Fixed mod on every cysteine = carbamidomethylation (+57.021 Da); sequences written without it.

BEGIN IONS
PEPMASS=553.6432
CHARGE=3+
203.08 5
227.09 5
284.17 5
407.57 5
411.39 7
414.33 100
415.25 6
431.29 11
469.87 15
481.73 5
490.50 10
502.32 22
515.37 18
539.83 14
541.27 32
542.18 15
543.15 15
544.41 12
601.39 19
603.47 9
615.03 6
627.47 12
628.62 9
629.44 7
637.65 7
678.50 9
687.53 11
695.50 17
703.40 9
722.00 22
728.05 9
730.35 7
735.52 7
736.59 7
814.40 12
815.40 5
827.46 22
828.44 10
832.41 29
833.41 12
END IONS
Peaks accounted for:
mz,ion
431.29,y3+
502.32,y4+
601.39,y5+
730.35,y6+
827.46,y7+
414.33,y7++
627.47,y11++
722.00,y13++
481.73,y13+++
515.37,y14+++
703.40,b7+
832.41,b8+
615.03,b12++
469.87,y8-H2O++
814.40,b8-H2O+
828.44,y7+ 13C
833.41,b8+ 13C
Sequences that fit:
- DTGK[+4.0251]TPVEPEVAIHR[+6.0201], confident, 99%
PTMs: a SILAC label on K4 and a heavy SILAC label on R15
Formula: C65[13C]6H113[2H]4N21O24
Error: +2.7 ppm
Share of listed intensity explained: 59%
Bonds covered: 9 of 14
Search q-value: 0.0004
Source protein: Small ribosomal subunit protein uS10 (RPS20, P60866)
Residues whose order the peaks leave open: G3-K4, T5-V7, I13-R15

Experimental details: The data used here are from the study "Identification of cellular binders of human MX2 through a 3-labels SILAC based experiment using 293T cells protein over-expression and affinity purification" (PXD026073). Source organism: Homo sapiens. Conditions of this sample: strain: 293T; material: cell lysate; extract: streptavidin affinity purification. Cleavage enzyme: trypsin. For these measurements the instrument was LTQ Orbitrap Velos. Fragment tolerance: 0.5 m/z.